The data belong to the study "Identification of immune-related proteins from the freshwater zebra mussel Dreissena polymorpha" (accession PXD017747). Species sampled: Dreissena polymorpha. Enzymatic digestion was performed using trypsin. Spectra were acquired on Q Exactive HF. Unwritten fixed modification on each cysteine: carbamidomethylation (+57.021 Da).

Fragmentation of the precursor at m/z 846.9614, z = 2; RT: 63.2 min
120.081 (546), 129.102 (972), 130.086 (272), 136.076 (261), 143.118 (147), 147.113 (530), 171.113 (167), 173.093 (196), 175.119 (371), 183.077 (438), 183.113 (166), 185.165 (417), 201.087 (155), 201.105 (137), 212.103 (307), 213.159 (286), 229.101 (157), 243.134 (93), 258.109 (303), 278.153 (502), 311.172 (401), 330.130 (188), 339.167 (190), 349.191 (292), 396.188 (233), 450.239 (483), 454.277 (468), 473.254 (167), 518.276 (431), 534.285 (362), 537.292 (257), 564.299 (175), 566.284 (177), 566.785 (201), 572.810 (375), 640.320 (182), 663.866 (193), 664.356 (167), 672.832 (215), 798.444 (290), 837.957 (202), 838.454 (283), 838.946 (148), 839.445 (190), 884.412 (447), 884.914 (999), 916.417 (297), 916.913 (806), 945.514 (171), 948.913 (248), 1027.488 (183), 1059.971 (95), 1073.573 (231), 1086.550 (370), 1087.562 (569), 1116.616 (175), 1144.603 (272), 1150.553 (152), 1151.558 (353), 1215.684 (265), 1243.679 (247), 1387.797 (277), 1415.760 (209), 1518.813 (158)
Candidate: QRLGLTEFQAVTAMK 0.99
Theoretical neutral mass: 1691.9029 Da
Intensity explained: 37%
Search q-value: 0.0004
From protein: Arginine kinase (DPMN_045310, A0A9D4I1A3)
Taxon: Dreissena polymorpha
Order not fixed by the main ion series: Q1-E7
Peak assignments: 120.081 = F immonium | 129.102 = y1-H2O | 130.086 = y1-NH3 | 147.113 = y1 | 278.153 = y2 | 349.191 = y3 | 450.239 = y4 | 537.292 = b9^2 | 564.299 = b10-NH3^2 | 572.810 = b10^2 | 663.866 = b12-H2O^2 | 664.356 = b12-NH3^2 | 798.444 = b7 | 837.957 = p-H2O^2 | 838.454 = p-NH3^2 | 945.514 = b8 | 1073.573 = b9 | 1116.616 = a10 | 1144.603 = b10 | 1215.684 = a11 | 1243.679 = b11 | 1415.760 = b13